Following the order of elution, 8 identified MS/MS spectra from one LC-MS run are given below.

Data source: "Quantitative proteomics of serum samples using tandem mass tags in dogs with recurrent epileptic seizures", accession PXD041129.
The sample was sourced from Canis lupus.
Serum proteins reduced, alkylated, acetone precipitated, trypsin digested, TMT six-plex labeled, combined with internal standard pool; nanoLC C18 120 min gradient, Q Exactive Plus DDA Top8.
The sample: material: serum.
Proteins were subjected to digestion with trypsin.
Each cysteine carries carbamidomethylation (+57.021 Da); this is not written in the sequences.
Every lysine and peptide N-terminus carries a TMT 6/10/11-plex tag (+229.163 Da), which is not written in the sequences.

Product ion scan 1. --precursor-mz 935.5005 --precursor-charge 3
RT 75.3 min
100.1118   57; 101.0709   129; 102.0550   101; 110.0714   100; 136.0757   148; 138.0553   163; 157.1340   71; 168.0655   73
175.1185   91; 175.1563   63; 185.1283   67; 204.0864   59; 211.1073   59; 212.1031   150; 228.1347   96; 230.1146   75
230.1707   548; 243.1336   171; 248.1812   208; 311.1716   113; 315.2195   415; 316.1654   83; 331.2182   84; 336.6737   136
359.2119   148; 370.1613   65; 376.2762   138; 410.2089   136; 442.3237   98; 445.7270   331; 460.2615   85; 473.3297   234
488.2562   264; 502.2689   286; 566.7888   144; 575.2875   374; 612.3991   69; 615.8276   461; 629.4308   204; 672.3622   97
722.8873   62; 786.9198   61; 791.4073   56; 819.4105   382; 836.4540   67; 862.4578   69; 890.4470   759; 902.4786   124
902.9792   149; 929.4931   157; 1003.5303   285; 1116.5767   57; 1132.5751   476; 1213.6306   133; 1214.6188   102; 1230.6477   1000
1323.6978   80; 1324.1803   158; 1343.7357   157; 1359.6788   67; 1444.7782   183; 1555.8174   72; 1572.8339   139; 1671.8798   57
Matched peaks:
m/z 376.2762: y1 +K
m/z 473.3297: y2 +P
m/z 629.4308: y3 +R
m/z 315.2195: y3++
m/z 1230.6477: y8
m/z 615.8276: y8++
m/z 1343.7357: y9 +L
m/z 1444.7782: y10 +T
m/z 722.8873: y10++
m/z 1572.8339: y11 +Q
m/z 786.9198: y11++
m/z 836.4540: y12++ +V
m/z 359.2119: b1 +E
m/z 488.2562: b2 +E
m/z 575.2875: b3 +S
m/z 819.4105: b5 +PF
m/z 890.4470: b6 +A
m/z 1003.5303: b7 +L
m/z 1132.5751: b8 +E
m/z 612.3991: y3-NH3
m/z 1116.5767: y7-NH3
m/z 1213.6306: b9-H2O
m/z 1555.8174: b12-H2O
m/z 331.2182: a1
m/z 460.2615: a2
m/z 862.4578: a6
m/z 929.4931: prec-NH3+++
m/z 157.1340: internal AL-CO
m/z 185.1283: internal AL
m/z 212.1031: internal QT-H2O
m/z 228.1347: internal VQ
m/z 230.1146: internal QT
m/z 243.1336: internal LE
m/z 316.1654: internal PFA
m/z 101.0709: imm(Q)
m/z 102.0550: imm(E)
m/z 230.1707: intact tag
Best hit: EESPFALEVQTLPQTCDRPK via the M+1 peak [secure]
Calculated monoisotopic mass: 2802.4628 Da; Matched intensity: 71%; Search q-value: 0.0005; Source protein: Alpha-2-macroglobulin (A2M, A0A8C0PDB0); Position in protein: 1338-1357; Measured neutral mass: 2803.480 Da (M+1 peak); Residues the ladder does not order: P4-F5, P13-D17

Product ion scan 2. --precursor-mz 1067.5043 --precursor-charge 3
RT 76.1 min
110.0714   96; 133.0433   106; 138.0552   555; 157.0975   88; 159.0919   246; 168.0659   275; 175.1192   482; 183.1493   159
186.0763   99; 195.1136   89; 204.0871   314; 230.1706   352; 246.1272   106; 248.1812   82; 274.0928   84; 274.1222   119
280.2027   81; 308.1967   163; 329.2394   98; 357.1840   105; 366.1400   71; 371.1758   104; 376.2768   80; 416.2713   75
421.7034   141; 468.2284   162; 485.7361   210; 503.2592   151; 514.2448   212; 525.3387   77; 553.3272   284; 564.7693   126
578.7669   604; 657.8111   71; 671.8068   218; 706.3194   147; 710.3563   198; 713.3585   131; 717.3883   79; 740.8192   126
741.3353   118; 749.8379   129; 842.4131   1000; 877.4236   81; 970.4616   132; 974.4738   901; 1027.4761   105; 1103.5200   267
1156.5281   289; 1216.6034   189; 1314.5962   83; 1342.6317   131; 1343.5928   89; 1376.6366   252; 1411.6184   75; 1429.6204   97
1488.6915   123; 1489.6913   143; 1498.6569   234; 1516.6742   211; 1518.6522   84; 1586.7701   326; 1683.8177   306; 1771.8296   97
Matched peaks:
m/z 175.1192: y1 +R
m/z 195.1136: y3++ +VD
m/z 503.2592: y4 +N
m/z 717.3883: y6 +TI
m/z 877.4236: y7 +C
m/z 974.4738: y8 +P
m/z 1103.5200: y9 +E
m/z 1216.6034: y10 +L
m/z 1376.6366: y11 +C
m/z 1586.7701: y13 +PI
m/z 1683.8177: y14 +P
m/z 329.2394: b1 +V
m/z 416.2713: b2 +S
m/z 553.3272: b3 +H
m/z 713.3585: b4 +C
m/z 357.1840: b4++
m/z 842.4131: b5 +E
m/z 421.7034: b5++
m/z 970.4616: b6 +Q
m/z 485.7361: b6++
m/z 1027.4761: b7 +G
m/z 514.2448: b7++
m/z 1156.5281: b8 +E
m/z 578.7669: b8++
m/z 671.8068: b9++ +W
m/z 1429.6204: b10 +S
m/z 1516.6742: b11 +S
m/z 1411.6184: b10-H2O
m/z 706.3194: b10-H2O++
m/z 1498.6569: b11-H2O
m/z 749.8379: b11-H2O++
m/z 525.3387: a3
m/z 246.1272: internal IC-CO
m/z 274.1222: internal IC
m/z 308.1967: internal PPI
m/z 371.1758: internal PIC
m/z 468.2284: internal PPIC
m/z 710.3563: internal PPICLE
m/z 110.0714: imm(H)
m/z 133.0433: imm(C(cam))
m/z 159.0919: imm(W)
m/z 230.1706: intact tag
Best hit: VSHCEQGEWSSPPICLEPCTINVDR via the M+1 peak [secure]
Calculated monoisotopic mass: 3198.4735 Da; Matched intensity: 75%; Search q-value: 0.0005; Measured neutral mass: 3199.491 Da (M+1 peak); Residues the ladder does not order: P13-I14, T20-I21, V23-D24

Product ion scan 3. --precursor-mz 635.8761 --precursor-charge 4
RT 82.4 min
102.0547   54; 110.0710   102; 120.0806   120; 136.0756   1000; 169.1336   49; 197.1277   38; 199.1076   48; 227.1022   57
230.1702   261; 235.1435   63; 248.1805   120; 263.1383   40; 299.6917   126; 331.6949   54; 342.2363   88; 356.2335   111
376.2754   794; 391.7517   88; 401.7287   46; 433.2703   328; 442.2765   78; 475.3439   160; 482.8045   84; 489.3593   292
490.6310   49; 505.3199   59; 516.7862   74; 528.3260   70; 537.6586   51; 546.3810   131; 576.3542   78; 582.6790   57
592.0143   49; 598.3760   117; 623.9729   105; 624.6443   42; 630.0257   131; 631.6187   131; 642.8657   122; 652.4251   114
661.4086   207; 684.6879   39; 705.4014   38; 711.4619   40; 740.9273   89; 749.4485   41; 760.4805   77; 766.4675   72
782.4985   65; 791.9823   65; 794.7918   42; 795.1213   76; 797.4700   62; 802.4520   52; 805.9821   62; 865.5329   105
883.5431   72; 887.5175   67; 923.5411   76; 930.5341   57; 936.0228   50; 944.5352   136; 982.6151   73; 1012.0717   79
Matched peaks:
m/z 376.2754: y1 +K
m/z 489.3593: y2 +L
m/z 652.4251: y3 +Y
m/z 766.4675: y4 +N
m/z 331.6949: b3++ +RFE
m/z 516.7862: b6++ +QLE
m/z 749.4485: b10++
m/z 805.9821: b11++ +L
m/z 537.6586: b11+++
m/z 887.5175: b12++ +Y
m/z 592.0143: b12+++
m/z 944.5352: b13++ +N
m/z 630.0257: b13+++
m/z 642.8657: b8-NH3++
m/z 740.9273: b10-NH3++
m/z 797.4700: b11-NH3++
m/z 936.0228: b13-NH3++
m/z 169.1336: internal PV-CO
m/z 197.1277: internal PV
m/z 102.0547: imm(E)
m/z 120.0806: imm(F)
m/z 136.0756: imm(Y)
m/z 230.1702: intact tag
Best hit: RFEQLELRPVLYNYLK via the M+1 peak [secure]
Calculated monoisotopic mass: 2538.4728 Da; Matched intensity: 52%; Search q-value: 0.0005; Measured neutral mass: 2539.475 Da (M+1 peak); Residues the ladder does not order: R1-E3, Q4-E6, L7-V10

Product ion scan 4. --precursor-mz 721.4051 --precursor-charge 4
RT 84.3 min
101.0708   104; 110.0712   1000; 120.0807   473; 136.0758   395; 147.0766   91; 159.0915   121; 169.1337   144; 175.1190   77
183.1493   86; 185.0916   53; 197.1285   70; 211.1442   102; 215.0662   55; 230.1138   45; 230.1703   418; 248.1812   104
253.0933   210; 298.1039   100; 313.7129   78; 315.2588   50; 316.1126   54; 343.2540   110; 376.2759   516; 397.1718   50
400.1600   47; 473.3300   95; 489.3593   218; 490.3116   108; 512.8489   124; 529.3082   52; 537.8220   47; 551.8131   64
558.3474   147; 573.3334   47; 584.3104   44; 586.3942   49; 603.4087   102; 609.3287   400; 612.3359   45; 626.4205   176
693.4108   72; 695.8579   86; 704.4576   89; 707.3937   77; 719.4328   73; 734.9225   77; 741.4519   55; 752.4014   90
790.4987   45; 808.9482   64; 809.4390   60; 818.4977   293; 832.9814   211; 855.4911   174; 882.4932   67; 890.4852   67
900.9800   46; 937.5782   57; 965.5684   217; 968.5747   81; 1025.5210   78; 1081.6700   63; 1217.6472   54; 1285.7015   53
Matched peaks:
m/z 376.2759: y1 +K
m/z 489.3593: y2 +I
m/z 626.4205: y3 +H
m/z 313.7129: y3++
m/z 741.4519: y4 +D
m/z 855.4911: y5 +N
m/z 968.5747: y6 +I
m/z 1081.6700: y7 +L
m/z 734.9225: y11++
m/z 832.9814: y13++ +PV
m/z 890.4852: y14++ +D
m/z 343.2540: b1 +L
m/z 603.4087: b3 +FL
m/z 704.4576: b4 +T
m/z 818.4977: b5 +N
m/z 965.5684: b6 +F
m/z 551.8131: b7++ +H
m/z 1217.6472: b8 +D
m/z 609.3287: b8++
m/z 707.3937: b10++ +PV
m/z 900.9800: b14++
m/z 315.2588: a1
m/z 790.4987: a5
m/z 937.5782: a6
m/z 169.1337: internal PV-CO
m/z 197.1285: internal PV
m/z 230.1138: internal TQ
m/z 253.0933: internal HD
m/z 400.1600: internal FHD
m/z 101.0708: imm(Q)
m/z 110.0712: imm(H)
m/z 120.0807: imm(F)
m/z 230.1703: intact tag
Best hit: LFLTNFHDPVGTTQLINDHIK via the M+1 peak [secure]
Calculated monoisotopic mass: 2880.5904 Da; Matched intensity: 68%; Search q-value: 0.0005; Source protein: Serpin family A member 4 (SERPINA4, A0A8C0QCK2); Position in protein: 161-181; Measured neutral mass: 2881.591 Da (M+1 peak); Residues the ladder does not order: F2-L3, P9-V10, G11-Q14

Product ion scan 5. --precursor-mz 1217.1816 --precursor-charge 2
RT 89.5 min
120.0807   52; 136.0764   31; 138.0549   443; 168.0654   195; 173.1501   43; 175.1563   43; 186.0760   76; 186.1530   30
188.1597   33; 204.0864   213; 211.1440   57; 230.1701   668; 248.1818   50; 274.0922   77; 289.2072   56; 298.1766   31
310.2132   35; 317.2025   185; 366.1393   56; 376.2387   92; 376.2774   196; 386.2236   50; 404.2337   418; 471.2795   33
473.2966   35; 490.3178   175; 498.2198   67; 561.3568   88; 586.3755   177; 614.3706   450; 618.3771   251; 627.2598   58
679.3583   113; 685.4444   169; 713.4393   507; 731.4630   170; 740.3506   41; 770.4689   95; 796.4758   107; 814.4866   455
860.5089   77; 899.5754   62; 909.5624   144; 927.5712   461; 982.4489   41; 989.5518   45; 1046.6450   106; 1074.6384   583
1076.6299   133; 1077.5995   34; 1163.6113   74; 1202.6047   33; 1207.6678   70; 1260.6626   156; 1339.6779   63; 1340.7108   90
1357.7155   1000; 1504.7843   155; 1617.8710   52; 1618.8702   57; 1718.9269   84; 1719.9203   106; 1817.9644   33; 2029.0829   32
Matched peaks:
m/z 376.2774: y1 +K
m/z 490.3178: y2 +N
m/z 561.3568: y3 +A
m/z 618.3771: y4 +G
m/z 731.4630: y5 +L
m/z 860.5089: y6 +E
m/z 989.5518: y7 +E
m/z 1163.6113: y9 +SS
m/z 1260.6626: y10 +P
m/z 1357.7155: y11 +P
m/z 679.3583: y11++
m/z 1504.7843: y12 +F
m/z 1617.8710: y13 +L
m/z 1718.9269: y14 +T
m/z 317.2025: b1 +S
m/z 404.2337: b2 +S
m/z 614.3706: b4 +PL
m/z 713.4393: b5 +V
m/z 814.4866: b6 +T
m/z 927.5712: b7 +L
m/z 1074.6384: b8 +F
m/z 386.2236: b2-H2O
m/z 796.4758: b6-H2O
m/z 909.5624: b7-H2O
m/z 289.2072: a1
m/z 376.2387: a2
m/z 473.2966: a3
m/z 586.3755: a4
m/z 685.4444: a5
m/z 899.5754: a7
m/z 1046.6450: a8
m/z 1207.6678: prec-NH3++
m/z 211.1440: internal PL
m/z 298.1766: internal SPL
m/z 310.2132: internal PLV
m/z 498.2198: internal PPSSE
m/z 627.2598: internal PPSSEE
m/z 120.0807: imm(F)
m/z 230.1701: intact tag
m/z 1618.8702: y13 isotope
m/z 1719.9203: y14 isotope
Best hit: SSPLVTLFPPSSEELGANK via the M+2 peak [secure]
Calculated monoisotopic mass: 2430.3412 Da; Matched intensity: 80%; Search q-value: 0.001; Measured neutral mass: 2432.349 Da (M+2 peak); Residues the ladder does not order: P3-L4

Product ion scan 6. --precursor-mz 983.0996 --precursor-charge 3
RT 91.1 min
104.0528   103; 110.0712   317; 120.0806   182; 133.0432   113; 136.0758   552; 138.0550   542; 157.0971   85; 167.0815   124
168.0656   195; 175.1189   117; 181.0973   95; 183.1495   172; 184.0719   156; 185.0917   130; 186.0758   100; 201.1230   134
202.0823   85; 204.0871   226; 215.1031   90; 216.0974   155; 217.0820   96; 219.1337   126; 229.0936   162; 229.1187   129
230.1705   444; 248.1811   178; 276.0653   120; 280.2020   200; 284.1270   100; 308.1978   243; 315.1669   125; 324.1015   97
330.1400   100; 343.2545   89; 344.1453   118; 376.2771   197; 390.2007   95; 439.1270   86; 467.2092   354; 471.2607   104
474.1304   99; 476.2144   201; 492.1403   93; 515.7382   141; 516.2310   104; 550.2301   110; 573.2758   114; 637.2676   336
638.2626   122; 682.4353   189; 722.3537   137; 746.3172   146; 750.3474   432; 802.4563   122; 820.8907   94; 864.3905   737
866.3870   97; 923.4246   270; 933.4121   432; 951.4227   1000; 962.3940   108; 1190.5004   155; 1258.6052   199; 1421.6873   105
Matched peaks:
m/z 219.1337: y2 +TV
m/z 390.2007: b1 +C
m/z 550.2301: b2 +C
m/z 637.2676: b3 +S
m/z 750.3474: b4 +I
m/z 864.3905: b5 +N
m/z 951.4227: b6 +S
m/z 1258.6052: b9 +PPI
m/z 1421.6873: b10 +Y
m/z 201.1230: y2-H2O
m/z 315.1669: y3-H2O
m/z 933.4121: b6-H2O
m/z 722.3537: a4
m/z 923.4246: a6
m/z 308.1978: internal PPI
m/z 330.1400: internal NNT
m/z 344.1453: internal DVE
m/z 439.1270: internal YCD
m/z 471.2607: internal PPIY
m/z 492.1403: internal CDSE
m/z 746.3172: internal PPIYCD
m/z 104.0528: imm(M)
m/z 133.0432: imm(C(cam))
m/z 136.0758: imm(Y)
m/z 230.1705: intact tag
Best hit: CCSINSPPIYCDSEIDVEMNNTV via the M+1 peak [probable]
Calculated monoisotopic mass: 2945.2754 Da; Matched intensity: 51%; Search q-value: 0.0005; Source protein: Vitamin D-binding protein (GC, A0A8P0TJY2); Position in protein: 469-491; Measured neutral mass: 2946.277 Da (M+1 peak); Residues the ladder does not order: P7-I9, C11-N21, T22-V23

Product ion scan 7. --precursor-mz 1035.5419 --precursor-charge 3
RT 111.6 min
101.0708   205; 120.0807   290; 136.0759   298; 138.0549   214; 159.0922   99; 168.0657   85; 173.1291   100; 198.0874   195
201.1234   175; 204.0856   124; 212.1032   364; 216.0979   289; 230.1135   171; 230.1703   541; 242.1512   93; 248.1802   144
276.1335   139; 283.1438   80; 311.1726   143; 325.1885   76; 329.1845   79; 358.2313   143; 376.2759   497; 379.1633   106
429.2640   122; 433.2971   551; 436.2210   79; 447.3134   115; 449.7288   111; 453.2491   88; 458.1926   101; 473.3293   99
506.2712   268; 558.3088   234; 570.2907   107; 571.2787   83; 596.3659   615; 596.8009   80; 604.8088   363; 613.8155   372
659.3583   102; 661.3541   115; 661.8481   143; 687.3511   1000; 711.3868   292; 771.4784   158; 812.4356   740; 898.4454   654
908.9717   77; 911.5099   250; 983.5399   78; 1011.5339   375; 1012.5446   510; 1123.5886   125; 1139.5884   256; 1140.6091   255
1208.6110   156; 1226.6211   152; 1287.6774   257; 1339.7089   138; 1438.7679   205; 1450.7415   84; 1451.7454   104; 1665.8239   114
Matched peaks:
m/z 376.2759: y1 +K
m/z 433.2971: y2 +G
m/z 596.3659: y3 +Y
m/z 711.3868: y4 +D
m/z 812.4356: y5 +T
m/z 911.5099: y6 +V
m/z 1012.5446: y7 +T
m/z 1140.6091: y8 +Q
m/z 1287.6774: y9 +F
m/z 1450.7415: y10 +Y
m/z 1665.8239: y12 +SQ
m/z 358.2313: b1 +Q
m/z 429.2640: b2 +A
m/z 558.3088: b3 +E
m/z 687.3511: b4 +E
m/z 898.4454: b6 +PN
m/z 1011.5339: b7 +L
m/z 1139.5884: b8 +Q
m/z 1226.6211: b9 +S
m/z 1339.7089: b10 +L
m/z 1438.7679: b11 +V
m/z 1123.5886: y8-NH3
m/z 1208.6110: b9-H2O
m/z 659.3583: a4
m/z 983.5399: a7
m/z 173.1291: internal SL-CO
m/z 198.0874: internal QS-H2O
m/z 201.1234: internal SL
m/z 212.1032: internal PN
m/z 216.0979: internal QS
m/z 230.1135: internal QT
m/z 242.1512: internal LQ
m/z 276.1335: internal FQ
m/z 311.1726: internal LQS-H2O
m/z 325.1885: internal PNL
m/z 329.1845: internal LQS
m/z 379.1633: internal SQY
m/z 453.2491: internal PNLQ
m/z 101.0708: imm(Q)
m/z 120.0807: imm(F)
m/z 136.0759: imm(Y)
m/z 230.1703: intact tag
m/z 1451.7454: y10 isotope
Best hit: QAEEPNLQSLVSQYFQTVTDYGK via the M+1 peak [secure]
Calculated monoisotopic mass: 3102.5915 Da; Matched intensity: 79%; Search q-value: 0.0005; Measured neutral mass: 3103.604 Da (M+1 peak); Residues the ladder does not order: P5-N6, S12-Q13

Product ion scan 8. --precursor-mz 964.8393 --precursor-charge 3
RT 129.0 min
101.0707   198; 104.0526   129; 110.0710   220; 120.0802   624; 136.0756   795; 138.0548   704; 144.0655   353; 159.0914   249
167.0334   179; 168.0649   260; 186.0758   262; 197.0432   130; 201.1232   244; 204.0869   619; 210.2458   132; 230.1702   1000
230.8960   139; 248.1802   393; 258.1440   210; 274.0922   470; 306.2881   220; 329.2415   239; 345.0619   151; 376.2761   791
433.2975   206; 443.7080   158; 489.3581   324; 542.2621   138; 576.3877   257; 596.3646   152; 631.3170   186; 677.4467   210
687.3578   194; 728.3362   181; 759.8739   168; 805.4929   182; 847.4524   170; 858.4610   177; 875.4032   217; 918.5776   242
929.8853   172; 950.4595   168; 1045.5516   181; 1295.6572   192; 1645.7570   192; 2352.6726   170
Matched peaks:
m/z 376.2761: y1 +K
m/z 489.3581: y2 +L
m/z 576.3877: y3 +S
m/z 677.4467: y4 +T
m/z 805.4929: y5 +Q
m/z 918.5776: y6 +L
m/z 329.2415: b1 +V
m/z 847.4524: b5
m/z 258.1440: internal VTG
m/z 101.0707: imm(Q)
m/z 104.0526: imm(M)
m/z 136.0756: imm(Y)
m/z 230.1702: intact tag
Best hit: VPEEYTMTVTGGGCVYLQTSLK via the M+1 peak [probable]
Calculated monoisotopic mass: 2890.4862 Da; Matched intensity: 37%; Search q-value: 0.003; Source protein: Alpha-2-macroglobulin (A2M, A0A8C0PDB0); Position in protein: 1309-1330; Measured neutral mass: 2891.496 Da (M+1 peak); Residues the ladder does not order: P2-Y5, T6-Y16